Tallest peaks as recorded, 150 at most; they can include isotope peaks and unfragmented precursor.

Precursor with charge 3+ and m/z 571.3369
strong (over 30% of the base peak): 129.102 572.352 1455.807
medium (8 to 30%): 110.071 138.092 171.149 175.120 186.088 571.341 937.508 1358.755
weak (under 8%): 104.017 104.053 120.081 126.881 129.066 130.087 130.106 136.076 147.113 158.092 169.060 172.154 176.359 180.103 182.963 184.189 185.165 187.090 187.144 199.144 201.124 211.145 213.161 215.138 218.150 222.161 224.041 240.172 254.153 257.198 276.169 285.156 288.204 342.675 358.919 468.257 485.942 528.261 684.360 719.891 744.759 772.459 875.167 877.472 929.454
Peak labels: 175.120 [y1], 288.204 [y2], 1358.755 [y12], 1455.807 [y13], 485.942 [y13^3], 257.198 [b2], 129.102 [b2^2], 158.092 [y1-NH3], 719.891 [y13-NH3^2], 240.172 [b2-NH3], 571.341 [precursor^3], 201.124 [internal SL], 285.156 [internal QVG], 120.081 [imm(F)]
Top candidate: KKPPFRADQVGSLLR - 90%
Share of listed intensity explained: 41%
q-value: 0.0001
Protein's organism: Bacillus subtilis
Stretches of unproven order: P4-L13

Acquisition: Derived from Bacillus subtilis subsp. subtilis str. 168. The digestion used trypsin. Instrument for these spectra: Q Exactive.